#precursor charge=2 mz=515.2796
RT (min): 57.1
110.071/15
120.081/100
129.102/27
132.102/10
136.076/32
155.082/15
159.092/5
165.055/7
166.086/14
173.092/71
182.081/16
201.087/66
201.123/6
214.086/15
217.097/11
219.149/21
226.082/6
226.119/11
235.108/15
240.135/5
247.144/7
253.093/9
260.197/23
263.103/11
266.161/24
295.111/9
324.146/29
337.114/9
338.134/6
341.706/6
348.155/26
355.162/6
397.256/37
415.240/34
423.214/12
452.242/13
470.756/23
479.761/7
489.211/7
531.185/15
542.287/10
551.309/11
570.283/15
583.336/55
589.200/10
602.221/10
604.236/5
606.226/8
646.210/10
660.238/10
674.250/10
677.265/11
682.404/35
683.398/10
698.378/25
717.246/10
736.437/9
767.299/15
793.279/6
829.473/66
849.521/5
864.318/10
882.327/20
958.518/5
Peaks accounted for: y1 (132.102), y2 (260.197), y3 (397.256), y4 (583.336), y5 (682.404), y5++ (341.706), y6 (829.473), y6++ (415.240), y7 (958.518), y7++ (479.761), b2 (201.087), b3 (348.155), y7-H2O++ (470.756), a2 (173.092), internal FV-CO (219.149), internal FV (247.144), internal HK (266.161), internal WH (324.146), internal VWH (423.214), internal WHK (452.242), internal VWHK (551.309), internal FVWH (570.283), Imm-H (110.071), Imm-F (120.081), Imm-W (159.092)
Top candidate: AEFVWHKL (confidence 0.99)
PTMs: none
Precursor error: +0.3 ppm
Explained intensity: 62%
Bond coverage: 7 of 7
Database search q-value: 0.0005
Protein match: Sorting nexin-4 (SNX4, O95219)
Position in protein: 134-141

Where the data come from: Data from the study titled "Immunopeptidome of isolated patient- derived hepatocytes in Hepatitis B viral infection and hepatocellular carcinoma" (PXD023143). Organism(s): Homo sapiens. The study maps HLA class I peptides presented by primary hepatocytes isolated from liver tissue of patients with HBV infection and/or hepatocellular carcinoma, to find HBV-derived and tumour-associated antigen peptides for immunotherapy. Hepatocytes from tumour-free and tumour tissues were isolated without perfusion, HLA-I complexes were immunoprecipitated, and the eluted peptides were identified by LC-MS/MS. Experimental condition: extract: HLA-I bound peptides (immunoprecipitation). Measurement was carried out with no protease digestion. Fragmentation was carried out by HCD, with Orbitrap Fusion Lumos as the instrument.